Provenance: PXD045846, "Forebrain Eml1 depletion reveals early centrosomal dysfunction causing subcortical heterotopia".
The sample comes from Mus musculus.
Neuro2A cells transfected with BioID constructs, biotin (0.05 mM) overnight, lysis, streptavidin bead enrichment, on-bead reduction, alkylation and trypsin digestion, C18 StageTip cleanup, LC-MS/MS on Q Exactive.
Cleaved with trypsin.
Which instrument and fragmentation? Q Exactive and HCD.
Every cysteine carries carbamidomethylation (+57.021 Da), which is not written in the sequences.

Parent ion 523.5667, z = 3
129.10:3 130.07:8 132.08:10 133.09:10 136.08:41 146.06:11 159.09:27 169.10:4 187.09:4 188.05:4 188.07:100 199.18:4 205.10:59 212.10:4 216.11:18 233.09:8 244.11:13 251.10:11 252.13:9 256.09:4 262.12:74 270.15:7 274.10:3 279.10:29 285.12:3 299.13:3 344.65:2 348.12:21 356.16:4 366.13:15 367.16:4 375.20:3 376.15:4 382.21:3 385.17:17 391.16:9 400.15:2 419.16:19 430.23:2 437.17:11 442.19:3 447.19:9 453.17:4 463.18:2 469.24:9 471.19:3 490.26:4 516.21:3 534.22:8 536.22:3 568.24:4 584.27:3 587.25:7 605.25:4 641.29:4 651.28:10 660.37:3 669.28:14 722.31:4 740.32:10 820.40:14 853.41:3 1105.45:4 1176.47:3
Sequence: YDSAPATDGSGTALGW
Estimated confidence: very strong
Theoretical neutral mass: 1567.6791 Da; Bond coverage: 8 of 15; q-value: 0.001; Measured neutral mass: 1567.678 Da; Termini: one end was not made by the enzyme
Fragment annotation: 205.10: y1; 262.12: y2; 375.20: y3; 279.10: b2; 366.13: b3; 437.17: b4; 534.22: b5; 605.25: b6; 187.09: y1-H2O; 244.11: y2-H2O; 348.12: b3-H2O; 419.16: b4-H2O; 516.21: b5-H2O; 587.25: b6-H2O; 1105.45: b12-H2O; 1176.47: b13-H2O; 251.10: a2; 169.10: internal AP; 252.13: internal PAT-H2O; 256.09: internal DSA-H2O; 270.15: internal PAT; 274.10: internal DSA; 385.17: internal PATD; 442.19: internal PATDG; 136.08: immonium Y; 159.09: immonium W